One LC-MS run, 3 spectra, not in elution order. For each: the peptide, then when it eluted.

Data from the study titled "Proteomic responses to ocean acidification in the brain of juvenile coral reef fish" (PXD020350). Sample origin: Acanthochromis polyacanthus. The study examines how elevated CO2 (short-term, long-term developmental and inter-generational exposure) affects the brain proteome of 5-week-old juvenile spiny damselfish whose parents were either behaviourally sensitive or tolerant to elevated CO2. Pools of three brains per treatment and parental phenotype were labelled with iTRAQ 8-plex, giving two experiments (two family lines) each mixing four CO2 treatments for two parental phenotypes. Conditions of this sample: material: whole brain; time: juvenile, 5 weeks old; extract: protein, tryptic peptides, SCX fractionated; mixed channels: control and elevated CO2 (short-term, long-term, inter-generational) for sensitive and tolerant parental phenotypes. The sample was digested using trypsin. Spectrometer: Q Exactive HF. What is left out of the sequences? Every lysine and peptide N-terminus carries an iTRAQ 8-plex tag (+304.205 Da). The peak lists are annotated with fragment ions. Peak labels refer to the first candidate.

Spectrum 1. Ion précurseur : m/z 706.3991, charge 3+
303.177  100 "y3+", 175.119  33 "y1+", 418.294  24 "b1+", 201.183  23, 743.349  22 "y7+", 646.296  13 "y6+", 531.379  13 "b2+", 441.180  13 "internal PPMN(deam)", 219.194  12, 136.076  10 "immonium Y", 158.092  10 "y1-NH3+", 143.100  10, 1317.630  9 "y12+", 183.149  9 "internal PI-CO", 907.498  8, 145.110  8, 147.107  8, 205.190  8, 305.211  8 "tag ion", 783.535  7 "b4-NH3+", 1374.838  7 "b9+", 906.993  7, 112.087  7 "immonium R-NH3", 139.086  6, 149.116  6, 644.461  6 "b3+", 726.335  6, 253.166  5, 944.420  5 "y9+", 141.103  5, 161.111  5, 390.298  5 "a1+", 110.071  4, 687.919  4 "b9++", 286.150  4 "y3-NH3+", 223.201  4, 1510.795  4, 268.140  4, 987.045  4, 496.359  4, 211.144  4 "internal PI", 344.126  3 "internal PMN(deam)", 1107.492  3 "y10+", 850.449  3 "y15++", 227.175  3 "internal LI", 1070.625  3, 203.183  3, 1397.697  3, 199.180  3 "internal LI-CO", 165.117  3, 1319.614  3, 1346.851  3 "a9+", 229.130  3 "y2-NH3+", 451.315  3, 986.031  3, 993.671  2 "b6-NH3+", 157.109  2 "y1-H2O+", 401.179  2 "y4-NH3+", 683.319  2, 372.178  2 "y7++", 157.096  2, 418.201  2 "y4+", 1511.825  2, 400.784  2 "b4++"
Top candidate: ILIRPIYSNPPMN(deam)GAR (99%)
RT (min): 27.1

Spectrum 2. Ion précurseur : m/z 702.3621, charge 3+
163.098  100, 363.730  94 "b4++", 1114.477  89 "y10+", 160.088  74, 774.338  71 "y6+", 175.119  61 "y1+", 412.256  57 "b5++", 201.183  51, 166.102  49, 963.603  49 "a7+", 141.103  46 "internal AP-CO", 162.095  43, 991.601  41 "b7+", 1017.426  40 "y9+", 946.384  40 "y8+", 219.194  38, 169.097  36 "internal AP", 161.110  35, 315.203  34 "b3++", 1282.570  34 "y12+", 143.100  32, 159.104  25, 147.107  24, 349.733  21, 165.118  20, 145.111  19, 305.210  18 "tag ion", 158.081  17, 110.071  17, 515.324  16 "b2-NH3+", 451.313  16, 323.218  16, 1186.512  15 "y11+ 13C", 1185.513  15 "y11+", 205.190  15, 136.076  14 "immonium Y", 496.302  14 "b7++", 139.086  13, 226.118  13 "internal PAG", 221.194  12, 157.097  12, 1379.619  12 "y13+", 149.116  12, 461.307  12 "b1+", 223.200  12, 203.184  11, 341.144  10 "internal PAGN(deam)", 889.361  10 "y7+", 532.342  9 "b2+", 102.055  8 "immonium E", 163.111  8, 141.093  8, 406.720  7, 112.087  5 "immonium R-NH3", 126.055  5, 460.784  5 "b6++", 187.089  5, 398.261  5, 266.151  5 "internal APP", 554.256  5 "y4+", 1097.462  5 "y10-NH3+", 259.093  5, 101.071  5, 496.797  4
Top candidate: RAPPPPAPAGN(deam)GYSYER (99%)
RT (min): 15.0

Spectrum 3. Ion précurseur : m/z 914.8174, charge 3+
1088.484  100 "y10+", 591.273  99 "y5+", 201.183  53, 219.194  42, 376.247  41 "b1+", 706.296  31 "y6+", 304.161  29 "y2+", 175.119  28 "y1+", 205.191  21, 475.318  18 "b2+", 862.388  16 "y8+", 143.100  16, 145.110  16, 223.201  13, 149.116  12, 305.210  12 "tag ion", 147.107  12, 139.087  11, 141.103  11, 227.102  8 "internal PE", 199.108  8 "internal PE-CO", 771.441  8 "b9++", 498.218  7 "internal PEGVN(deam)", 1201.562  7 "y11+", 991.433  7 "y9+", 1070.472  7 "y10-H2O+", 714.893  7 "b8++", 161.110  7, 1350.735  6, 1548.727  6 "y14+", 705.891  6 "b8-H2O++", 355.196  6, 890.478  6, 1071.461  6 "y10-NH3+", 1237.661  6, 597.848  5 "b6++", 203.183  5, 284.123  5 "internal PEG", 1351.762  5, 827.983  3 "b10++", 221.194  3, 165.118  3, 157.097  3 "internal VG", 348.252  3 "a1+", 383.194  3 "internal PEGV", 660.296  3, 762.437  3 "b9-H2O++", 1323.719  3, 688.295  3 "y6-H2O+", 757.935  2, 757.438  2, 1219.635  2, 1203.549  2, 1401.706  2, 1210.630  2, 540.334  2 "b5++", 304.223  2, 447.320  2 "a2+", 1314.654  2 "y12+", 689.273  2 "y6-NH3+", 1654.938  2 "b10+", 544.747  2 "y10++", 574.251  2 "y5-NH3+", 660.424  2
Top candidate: AVGKDDFSLIPEGVN(deam)GTEER (99%)
RT (min): 28.4